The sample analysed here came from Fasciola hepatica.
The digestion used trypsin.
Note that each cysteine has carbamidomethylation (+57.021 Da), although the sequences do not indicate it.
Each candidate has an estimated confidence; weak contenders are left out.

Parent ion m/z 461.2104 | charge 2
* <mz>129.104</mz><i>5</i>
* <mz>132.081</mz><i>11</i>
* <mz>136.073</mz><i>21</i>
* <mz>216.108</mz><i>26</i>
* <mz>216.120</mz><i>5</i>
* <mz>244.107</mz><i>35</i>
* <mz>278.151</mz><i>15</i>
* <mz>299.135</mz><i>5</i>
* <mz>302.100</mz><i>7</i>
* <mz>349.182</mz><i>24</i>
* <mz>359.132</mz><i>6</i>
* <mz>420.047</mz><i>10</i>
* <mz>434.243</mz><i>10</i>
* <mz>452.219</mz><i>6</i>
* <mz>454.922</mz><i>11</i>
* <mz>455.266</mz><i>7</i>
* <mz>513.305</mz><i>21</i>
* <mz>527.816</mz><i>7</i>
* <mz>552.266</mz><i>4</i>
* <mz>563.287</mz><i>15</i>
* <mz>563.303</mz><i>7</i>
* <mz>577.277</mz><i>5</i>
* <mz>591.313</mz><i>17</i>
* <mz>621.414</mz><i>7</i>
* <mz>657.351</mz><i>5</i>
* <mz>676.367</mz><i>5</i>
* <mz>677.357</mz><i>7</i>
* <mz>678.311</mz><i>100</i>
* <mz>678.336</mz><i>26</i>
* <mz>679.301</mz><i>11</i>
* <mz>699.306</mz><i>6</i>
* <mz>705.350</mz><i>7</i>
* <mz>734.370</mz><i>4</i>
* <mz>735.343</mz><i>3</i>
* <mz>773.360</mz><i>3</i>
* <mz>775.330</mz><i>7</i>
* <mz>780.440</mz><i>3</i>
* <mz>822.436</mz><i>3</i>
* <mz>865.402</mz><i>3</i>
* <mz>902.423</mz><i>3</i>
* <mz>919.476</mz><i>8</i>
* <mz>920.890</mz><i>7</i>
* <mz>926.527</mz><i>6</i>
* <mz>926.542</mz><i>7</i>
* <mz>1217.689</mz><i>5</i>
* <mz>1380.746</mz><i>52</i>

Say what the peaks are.
278.151: y2; 434.243: y4; 563.287: y5; 678.311: y6; 244.107: b2; 359.132: b3

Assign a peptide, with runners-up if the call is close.
* GWDEGVMK (prob. 99%)